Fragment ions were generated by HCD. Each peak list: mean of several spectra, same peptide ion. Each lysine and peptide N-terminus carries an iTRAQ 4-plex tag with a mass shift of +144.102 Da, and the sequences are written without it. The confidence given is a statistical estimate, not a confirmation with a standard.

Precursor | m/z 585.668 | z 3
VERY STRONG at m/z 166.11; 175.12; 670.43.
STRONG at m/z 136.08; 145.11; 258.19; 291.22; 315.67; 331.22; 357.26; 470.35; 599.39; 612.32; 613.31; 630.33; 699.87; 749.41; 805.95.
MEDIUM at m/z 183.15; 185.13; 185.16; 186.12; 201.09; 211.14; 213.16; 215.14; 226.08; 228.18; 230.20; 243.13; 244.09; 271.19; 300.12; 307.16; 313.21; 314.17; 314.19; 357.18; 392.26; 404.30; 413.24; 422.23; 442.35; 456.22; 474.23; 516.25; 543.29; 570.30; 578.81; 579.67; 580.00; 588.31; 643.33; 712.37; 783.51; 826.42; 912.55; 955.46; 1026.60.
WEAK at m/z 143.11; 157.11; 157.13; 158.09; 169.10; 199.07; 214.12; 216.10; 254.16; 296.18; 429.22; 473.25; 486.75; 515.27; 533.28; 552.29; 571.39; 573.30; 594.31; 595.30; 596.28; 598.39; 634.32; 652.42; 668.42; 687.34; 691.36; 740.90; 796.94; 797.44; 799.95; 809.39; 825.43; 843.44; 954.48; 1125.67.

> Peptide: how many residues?
Number of residues: 14.

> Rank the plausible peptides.
LVLEALENVPSDRR (confidence 0.99)

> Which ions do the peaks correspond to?
145.11 (tag ion) | 157.11 (y1-H2O) | 157.13 (int(AL-CO)) | 158.09 (y1-NH3) | 166.11 (y2²⁺) | 175.12 (y1) | 185.13 (int(AL)) | 185.16 (int(VL-CO)) | 186.12 (int(NV-CO)) | 201.09 (int(EA)) | 213.16 (int(VL)) | 214.12 (int(NV)) | 215.14 (int(LE-CO)) | 216.10 (int(EN-CO)) | 226.08 (int(EN-H2O)) | 230.20 (a1) | 243.13 (int(LE)) | 244.09 (int(EN)) | 258.19 (b1) | 300.12 (int(PSD)) | 307.16 (y5-NH3²⁺) | 313.21 (y2-H2O) | 314.17 (int(LEA)) | 314.19 (y2-NH3) | 315.67 (y5²⁺) | 331.22 (y2) | 357.18 (int(LEN)) | 357.26 (b2) | 413.24 (int(VLEA)) | 422.23 (y7²⁺) | 429.22 (y3-NH3) | 442.35 (a3) | 456.22 (int(PSDR)) | 470.35 (b3) | 486.75 (y8²⁺) | 515.27 (y4-H2O) | 516.25 (y4-NH3) | 533.28 (y4) | 543.29 (y9²⁺) | 570.30 (y10-NH3²⁺) | 571.39 (a4) | 578.81 (y10²⁺) | 579.67 (precursor-H2O³⁺) | 580.00 (precursor-NH3³⁺) | 599.39 (b4) | 612.32 (y5-H2O) | 613.31 (y5-NH3) | 630.33 (y5) | 634.32 (y11-H2O²⁺) | 643.33 (y11²⁺) | 652.42 (b5-H2O) | 670.43 (b5) | 691.36 (y12-NH3²⁺) | 699.87 (y12²⁺) | 712.37 (y6-NH3) | 740.90 (y13-NH3²⁺) | 749.41 (y13²⁺) | 783.51 (b6) | 825.43 (y7-H2O) | 826.42 (y7-NH3) | 843.44 (y7) | 912.55 (b7) | 954.48 (y8-H2O) | 955.46 (y8-NH3) | 1026.60 (b8) | 1125.67 (b9)